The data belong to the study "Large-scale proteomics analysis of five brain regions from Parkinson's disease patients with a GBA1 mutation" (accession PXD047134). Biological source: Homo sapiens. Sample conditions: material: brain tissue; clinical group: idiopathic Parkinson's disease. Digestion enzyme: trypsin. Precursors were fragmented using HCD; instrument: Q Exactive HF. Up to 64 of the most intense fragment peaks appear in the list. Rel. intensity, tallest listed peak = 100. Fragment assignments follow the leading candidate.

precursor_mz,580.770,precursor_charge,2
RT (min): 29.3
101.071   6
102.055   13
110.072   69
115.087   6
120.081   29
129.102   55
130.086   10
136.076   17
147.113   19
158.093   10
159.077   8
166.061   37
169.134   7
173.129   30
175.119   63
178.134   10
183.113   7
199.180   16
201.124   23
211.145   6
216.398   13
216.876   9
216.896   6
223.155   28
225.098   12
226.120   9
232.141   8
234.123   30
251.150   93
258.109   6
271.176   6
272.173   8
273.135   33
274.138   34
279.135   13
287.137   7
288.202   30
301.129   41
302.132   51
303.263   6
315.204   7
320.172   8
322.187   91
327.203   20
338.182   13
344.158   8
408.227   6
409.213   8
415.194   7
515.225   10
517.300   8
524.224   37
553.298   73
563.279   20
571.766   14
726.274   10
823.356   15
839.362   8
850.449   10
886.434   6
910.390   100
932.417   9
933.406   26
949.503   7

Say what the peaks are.
175.119	y(1)
322.187	y(2)
823.356	y(6)
910.390	y(7)
524.224	y(8)^2
251.150	b(2)
338.182	b(3)
158.093	y(1)-NH3
515.225	y(8)-H2O^2
320.172	b(3)-H2O
223.155	a(2)
571.766	precursor-H2O^2
225.098	internal HS
258.109	internal QE
101.071	Imm-Q
102.055	Imm-E
110.072	Imm-H
120.081	Imm-F

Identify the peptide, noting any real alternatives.
  LHSQEEDFR: firm, 99%

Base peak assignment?
m/z 910.390 corresponds to y(7), i.e. the last 7 residues (SQEEDFR), charge 1+.

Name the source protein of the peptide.
GRIP1-associated protein 1 (GRIPAP1, Q4V328), residues 82 to 90.

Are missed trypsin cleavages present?
None.

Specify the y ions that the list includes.
y1, y2, y6, y7 and y8.